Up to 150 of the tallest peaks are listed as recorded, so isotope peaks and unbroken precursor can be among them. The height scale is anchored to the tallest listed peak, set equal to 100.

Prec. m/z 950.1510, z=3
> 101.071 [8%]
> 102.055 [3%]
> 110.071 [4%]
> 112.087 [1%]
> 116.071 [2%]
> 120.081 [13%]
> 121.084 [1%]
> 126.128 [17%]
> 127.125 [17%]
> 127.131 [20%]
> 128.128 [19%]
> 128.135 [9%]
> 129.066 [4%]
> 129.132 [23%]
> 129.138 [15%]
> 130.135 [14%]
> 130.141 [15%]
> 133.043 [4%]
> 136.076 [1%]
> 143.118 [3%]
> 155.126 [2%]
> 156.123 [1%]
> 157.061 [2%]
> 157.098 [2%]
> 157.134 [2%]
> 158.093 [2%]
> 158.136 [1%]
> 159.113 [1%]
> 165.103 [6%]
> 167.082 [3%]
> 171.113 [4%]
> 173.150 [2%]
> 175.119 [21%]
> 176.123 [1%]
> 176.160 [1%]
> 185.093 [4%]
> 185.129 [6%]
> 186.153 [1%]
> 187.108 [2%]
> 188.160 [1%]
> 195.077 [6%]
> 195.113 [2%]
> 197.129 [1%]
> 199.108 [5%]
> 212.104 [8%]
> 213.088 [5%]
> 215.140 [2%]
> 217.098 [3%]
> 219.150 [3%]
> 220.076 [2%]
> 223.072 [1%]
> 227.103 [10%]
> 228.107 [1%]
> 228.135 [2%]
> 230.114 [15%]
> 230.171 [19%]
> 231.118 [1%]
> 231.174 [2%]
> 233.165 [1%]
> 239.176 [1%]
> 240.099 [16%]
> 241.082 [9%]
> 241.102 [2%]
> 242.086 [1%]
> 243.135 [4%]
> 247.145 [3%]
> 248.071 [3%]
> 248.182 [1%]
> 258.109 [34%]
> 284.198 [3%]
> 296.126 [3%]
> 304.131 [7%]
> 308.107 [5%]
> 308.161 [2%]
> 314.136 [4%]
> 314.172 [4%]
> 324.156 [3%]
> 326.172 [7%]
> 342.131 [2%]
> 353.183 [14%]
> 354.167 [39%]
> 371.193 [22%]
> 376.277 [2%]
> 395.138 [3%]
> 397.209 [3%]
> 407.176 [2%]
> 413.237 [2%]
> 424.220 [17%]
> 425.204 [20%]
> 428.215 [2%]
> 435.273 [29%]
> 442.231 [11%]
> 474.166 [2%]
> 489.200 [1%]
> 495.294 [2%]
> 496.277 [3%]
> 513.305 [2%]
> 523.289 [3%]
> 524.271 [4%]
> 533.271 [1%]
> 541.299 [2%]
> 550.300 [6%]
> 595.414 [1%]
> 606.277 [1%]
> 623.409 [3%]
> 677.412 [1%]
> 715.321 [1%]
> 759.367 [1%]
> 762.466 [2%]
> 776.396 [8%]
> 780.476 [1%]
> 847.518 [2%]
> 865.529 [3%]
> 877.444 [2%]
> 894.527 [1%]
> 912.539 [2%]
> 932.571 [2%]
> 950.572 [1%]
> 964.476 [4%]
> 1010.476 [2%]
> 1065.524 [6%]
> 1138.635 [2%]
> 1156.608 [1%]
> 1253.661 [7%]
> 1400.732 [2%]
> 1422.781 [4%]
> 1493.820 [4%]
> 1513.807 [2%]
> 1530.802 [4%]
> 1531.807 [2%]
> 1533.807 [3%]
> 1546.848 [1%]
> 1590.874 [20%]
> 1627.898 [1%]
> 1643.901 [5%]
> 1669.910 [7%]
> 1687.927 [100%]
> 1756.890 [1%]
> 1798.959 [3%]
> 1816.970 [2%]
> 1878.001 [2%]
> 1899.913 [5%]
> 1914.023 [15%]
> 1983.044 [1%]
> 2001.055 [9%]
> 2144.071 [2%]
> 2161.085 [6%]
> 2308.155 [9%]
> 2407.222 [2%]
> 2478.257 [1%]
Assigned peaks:
175.119 y1
435.273 y3
550.300 y4
776.396 y6
877.444 y7
964.476 y8
1065.524 y9
1422.781 y10
1493.820 y11
1590.874 y12
1687.927 y13
1816.970 y14
1914.023 y15
2001.055 y16
2161.085 y17
2308.155 y18
2407.222 y19
2478.257 y20
258.109 b2
371.193 b3
442.231 b4
541.299 b5
158.093 y1-NH3
759.367 y6-NH3
1669.910 y13-H2O
1798.959 y14-H2O
1983.044 y16-H2O
2144.071 y17-NH3
240.099 b2-H2O
241.082 b2-NH3
353.183 b3-H2O
354.167 b3-NH3
424.220 b4-H2O
425.204 b4-NH3
523.289 b5-H2O
524.271 b5-NH3
101.071 a1
230.114 a2
513.305 a5
143.118 AV-CO internal
157.098 SP-CO internal
157.134 LA-CO internal
167.082 SP-H2O internal
171.113 AV internal
185.093 SP internal
185.129 LA internal
195.113 PP internal
199.108 TP internal
215.140 EL-CO internal
219.150 VF-CO internal
220.076 C[Carbamidomethyl]S-CO internal
227.103 PE internal
243.135 EL internal
247.145 VF internal
248.071 C[Carbamidomethyl]S internal
284.198 LAV internal
296.126 SPE-H2O internal
308.107 FC[Carbamidomethyl] internal
314.136 SPE internal
314.172 ELA internal
324.156 PEP internal
342.131 PED internal
395.138 FC[Carbamidomethyl]S internal
407.176 VFC[Carbamidomethyl] internal
474.166 C[Carbamidomethyl]SPE internal
489.200 PEDF internal
623.409 PPAK[TMT6plex] internal
102.055 E immonium
112.087 R-NH3 immonium
120.081 F immonium
133.043 C(cam) immonium
230.171 tag ion
126.128 tag reporter
127.125 tag reporter
127.131 tag reporter
128.128 tag reporter
128.135 tag reporter
129.132 tag reporter
129.138 tag reporter
130.135 tag reporter
130.141 tag reporter
121.084 F immonium 13C
176.123 y1 13C
228.107 PE internal 13C
231.118 a2 13C
231.174 tag ion 13C
241.102 b2-H2O 13C
242.086 b2-NH3 13C
Peptide call: QELAVFC[Carbamidomethyl]SPEPPAK[TMT6plex]TSTPEDFIR
ID confidence: high, 99%
Formula: C124[13C]4H199N30[15N]O40S
Precursor error: -0.1 ppm
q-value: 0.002
Precursor neutral mass: 2847.431 Da
Residues whose order the peaks leave open: Q1-E2, P18-E19, F21-I22

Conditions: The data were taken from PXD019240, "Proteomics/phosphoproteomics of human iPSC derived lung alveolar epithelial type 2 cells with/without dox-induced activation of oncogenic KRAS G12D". Taxon: Homo sapiens. Conditions of this sample: strain: iPSC line with NKX2-1 GFP and SFTPC tdTomato reporters; material: iPSC-derived alveolar epithelial type 2 cells; genotype: doxycycline-inducible KRAS G12D in AAVS1; extract: whole proteome; tmt mix: doxycycline vs vehicle. Digestion enzyme: trypsin. MS/MS acquired on Q Exactive HF-X. Fragment peaks have been charge-reduced to 1+ wherever their charge could be determined.